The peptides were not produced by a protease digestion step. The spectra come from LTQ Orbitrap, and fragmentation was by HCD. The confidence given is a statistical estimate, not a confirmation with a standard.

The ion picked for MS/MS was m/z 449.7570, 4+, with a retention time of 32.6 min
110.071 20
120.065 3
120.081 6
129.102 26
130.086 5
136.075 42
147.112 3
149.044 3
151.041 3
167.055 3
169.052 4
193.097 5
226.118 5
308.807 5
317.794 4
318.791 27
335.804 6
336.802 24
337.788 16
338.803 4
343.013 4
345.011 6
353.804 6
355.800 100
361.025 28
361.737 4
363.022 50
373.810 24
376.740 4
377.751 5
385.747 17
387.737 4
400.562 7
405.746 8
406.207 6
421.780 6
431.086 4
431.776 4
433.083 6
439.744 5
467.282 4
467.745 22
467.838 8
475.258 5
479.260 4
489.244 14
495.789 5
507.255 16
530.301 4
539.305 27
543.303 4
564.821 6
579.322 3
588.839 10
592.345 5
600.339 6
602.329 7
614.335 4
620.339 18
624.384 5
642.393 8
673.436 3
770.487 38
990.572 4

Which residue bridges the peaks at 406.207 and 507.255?
The match is threonine (T): gap 101.048, residue mass 101.048.

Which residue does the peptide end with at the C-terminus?
Lysine (K).

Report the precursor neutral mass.
1794.999 Da. Working: subtract the proton mass 1.00728 from the m/z, then multiply by 4.

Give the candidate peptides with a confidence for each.
KGGYTLVSGYPKRLEK
P(correct): 99%

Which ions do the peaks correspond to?
y1-H2O+ 129.102
y1-NH3+ 130.086
imm. Y 136.075
y1+ 147.112
b3-NH3+ 226.118
y6-H2O++ 376.740
y6++ 385.747
b4+ 406.207
y7++ 467.282
a5+ 479.260
b5-H2O+ 489.244
y8++ 495.789
b5+ 507.255
y9-H2O++ 530.301
y9++ 539.305
y10++ 588.839
a6+ 592.345
b6-H2O+ 602.329
b6+ 620.339
int. PKRLE 624.384
y5+ 673.436
y6+ 770.487
y8+ 990.572

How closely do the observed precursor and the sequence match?
-0.2 ppm, based on a calculated m/z of 449.7571.

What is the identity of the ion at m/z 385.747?
You are looking at y6++ at m/z 385.747, which corresponds to the last 6 residues (PKRLEK), charge 2+.

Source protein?
Hemopexin (HPX, P02790), residues 332 to 347.

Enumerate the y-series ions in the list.
y1, y5, y6, y7, y8, y9 and y10.